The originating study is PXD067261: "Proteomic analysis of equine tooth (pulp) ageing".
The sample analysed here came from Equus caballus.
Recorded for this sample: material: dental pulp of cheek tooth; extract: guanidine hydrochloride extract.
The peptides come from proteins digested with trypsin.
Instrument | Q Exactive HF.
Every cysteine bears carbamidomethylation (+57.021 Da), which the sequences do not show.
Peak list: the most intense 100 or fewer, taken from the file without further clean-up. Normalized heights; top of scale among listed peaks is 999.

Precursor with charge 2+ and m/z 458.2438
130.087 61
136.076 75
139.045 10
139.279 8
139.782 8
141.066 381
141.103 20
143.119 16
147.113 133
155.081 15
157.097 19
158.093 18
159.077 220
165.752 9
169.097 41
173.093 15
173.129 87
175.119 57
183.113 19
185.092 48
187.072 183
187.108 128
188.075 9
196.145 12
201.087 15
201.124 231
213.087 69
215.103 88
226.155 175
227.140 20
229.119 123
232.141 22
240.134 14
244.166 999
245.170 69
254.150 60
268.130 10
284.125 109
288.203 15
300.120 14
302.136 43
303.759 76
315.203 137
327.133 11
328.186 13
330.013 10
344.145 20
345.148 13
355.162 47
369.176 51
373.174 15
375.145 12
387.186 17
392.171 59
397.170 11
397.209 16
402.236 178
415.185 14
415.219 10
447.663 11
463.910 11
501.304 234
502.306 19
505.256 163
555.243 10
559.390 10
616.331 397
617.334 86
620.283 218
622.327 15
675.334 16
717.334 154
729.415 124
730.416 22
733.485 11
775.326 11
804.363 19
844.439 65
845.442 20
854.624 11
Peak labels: 147.113 [y1 +K], 244.166 [y2 +P], 315.203 [y3 +A], 402.236 [y4 +S], 501.304 [y5 +V], 616.331 [y6 +D], 729.415 [y7 +I], 844.439 [y8 +D], 187.072 [b2 +AD], 415.185 [b4 +ID], 130.087 [y1-NH3], 226.155 [y2-H2O], 227.140 [y2-NH3], 397.170 [b4-H2O], 159.077 [a2], 387.186 [a4], 141.103 [int(AP-CO)], 169.097 [int(AP)], 187.108 [int(VS)], 215.103 [int(DV)], 229.119 [int(DI)], 284.125 [int(DVS-H2O)], 302.136 [int(DVS)], 328.186 [int(IDV)], 344.145 [int(DID)], 373.174 [int(DVSA)], 415.219 [int(IDVS)], 188.075 [b2 13C], 245.170 [y2 13C], 502.306 [y5 13C], 617.334 [y6 13C], 730.416 [y7 13C], 845.442 [y8 13C]
Putative peptide: ADIDVSAPK
Match probability: 98%
Modified residues: none
Chemical formula: C39H66N10O15
Monoisotopic mass: 914.4709 Da
Share of listed intensity explained: 63%
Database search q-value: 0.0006
From protein: AHNAK nucleoprotein (AHNAK, A0A3Q2HJF2)
Species: Equus caballus
Observed mass: 914.473 Da
Order taken from the database: none
Likely interfering peptide: ISPDLCGR [z=2] - 175.119 [y1], 201.124 [b2], 232.141 [y2], 392.171 [y3], 505.256 [y4], 620.283 [y5], 717.334 [y6], 804.363 [y7]